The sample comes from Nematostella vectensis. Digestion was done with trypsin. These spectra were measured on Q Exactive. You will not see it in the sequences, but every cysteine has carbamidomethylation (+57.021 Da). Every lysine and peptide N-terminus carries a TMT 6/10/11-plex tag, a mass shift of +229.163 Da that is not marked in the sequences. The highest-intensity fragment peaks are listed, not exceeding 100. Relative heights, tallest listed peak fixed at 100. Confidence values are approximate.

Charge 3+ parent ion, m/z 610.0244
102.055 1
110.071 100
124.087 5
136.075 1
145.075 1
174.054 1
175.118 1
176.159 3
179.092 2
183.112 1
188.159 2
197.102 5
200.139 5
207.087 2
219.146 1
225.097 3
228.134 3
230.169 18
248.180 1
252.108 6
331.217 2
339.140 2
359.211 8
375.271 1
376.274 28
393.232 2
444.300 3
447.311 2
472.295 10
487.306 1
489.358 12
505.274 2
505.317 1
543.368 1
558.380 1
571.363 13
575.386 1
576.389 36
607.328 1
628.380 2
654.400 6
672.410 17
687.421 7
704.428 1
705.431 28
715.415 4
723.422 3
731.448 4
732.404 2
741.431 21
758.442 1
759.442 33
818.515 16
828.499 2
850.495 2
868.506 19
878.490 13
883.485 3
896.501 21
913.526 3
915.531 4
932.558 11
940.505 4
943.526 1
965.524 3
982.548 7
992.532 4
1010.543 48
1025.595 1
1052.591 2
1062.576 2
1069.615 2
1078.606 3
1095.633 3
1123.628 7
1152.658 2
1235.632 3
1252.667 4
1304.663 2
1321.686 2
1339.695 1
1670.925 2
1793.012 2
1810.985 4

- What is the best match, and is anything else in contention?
  EIVTSHNLESLK
Match probability: 99%

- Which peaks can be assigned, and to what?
  102.055: E immonium | 110.071: H immonium | 197.102: internal-SH-CO | 200.139: internal-NL-CO | 207.087: internal-SH-H2O | 225.097: internal-SH | 228.134: internal-NL | 230.169: cleaved tag | 252.108: internal-HN | 331.217: a1 | 339.140: internal-SHN | 359.211: b1 | 376.274: y1 | 444.300: a2 | 472.295: b2 | 489.358: y2 | 543.368: a3 | 558.380: y3-H2O | 571.363: b3 | 576.389: y3 | 654.400: b4-H2O | 672.410: b4 | 687.421: y4-H2O | 705.431: y4 | 731.448: a5 | 741.431: b5-H2O | 759.442: b5 | 818.515: y5 | 868.506: a6 | 878.490: b6-H2O | 896.501: b6 | 915.531: y6-NH3 | 932.558: y6 | 982.548: a7 | 992.532: b7-H2O | 1010.543: b7 | 1052.591: y7-NH3 | 1069.615: y7 | 1095.633: a8 | 1123.628: b8 | 1235.632: b9-NH3 | 1252.667: b9 | 1321.686: b10-H2O | 1339.695: b10

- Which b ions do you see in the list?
  b1, b2, b3, b4, b5, b6, b7, b8, b9 and b10.